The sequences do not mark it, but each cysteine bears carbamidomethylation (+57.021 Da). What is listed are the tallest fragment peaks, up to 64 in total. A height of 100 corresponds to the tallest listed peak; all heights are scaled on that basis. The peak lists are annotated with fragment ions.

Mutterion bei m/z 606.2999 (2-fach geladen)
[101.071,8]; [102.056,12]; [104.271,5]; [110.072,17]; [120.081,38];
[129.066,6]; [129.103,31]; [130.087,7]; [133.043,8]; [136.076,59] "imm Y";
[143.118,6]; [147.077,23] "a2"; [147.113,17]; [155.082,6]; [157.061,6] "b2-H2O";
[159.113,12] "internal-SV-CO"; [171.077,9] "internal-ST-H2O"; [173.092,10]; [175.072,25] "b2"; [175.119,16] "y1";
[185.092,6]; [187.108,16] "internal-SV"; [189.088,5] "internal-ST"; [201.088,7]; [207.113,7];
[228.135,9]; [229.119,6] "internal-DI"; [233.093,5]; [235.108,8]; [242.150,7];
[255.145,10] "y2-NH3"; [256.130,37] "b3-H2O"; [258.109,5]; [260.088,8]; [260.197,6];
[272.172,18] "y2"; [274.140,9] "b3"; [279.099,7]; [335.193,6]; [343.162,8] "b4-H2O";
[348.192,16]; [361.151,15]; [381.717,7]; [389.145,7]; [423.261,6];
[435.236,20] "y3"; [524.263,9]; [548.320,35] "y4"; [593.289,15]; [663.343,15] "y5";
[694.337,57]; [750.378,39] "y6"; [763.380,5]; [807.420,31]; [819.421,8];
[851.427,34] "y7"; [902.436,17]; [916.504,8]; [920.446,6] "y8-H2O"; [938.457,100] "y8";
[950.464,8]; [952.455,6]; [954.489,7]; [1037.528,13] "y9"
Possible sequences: {"SSVSTSDIYPR": "firm, 99%"}
Molecular formula: C51H82N14O20; Backbone bonds with an ion: 9 of 10; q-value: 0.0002; Source protein: UPF0577 protein KIAA1324-like (LOC116307539, A0A6P8JA27)

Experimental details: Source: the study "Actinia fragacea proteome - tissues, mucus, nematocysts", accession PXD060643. Species sampled: Actinia fragacea. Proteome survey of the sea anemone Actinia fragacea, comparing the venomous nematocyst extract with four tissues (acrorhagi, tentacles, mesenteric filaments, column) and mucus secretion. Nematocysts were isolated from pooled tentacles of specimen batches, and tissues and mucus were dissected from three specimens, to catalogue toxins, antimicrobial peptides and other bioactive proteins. Proteolysis was carried out with trypsin. Precursors were fragmented using HCD; instrument: Q Exactive HF.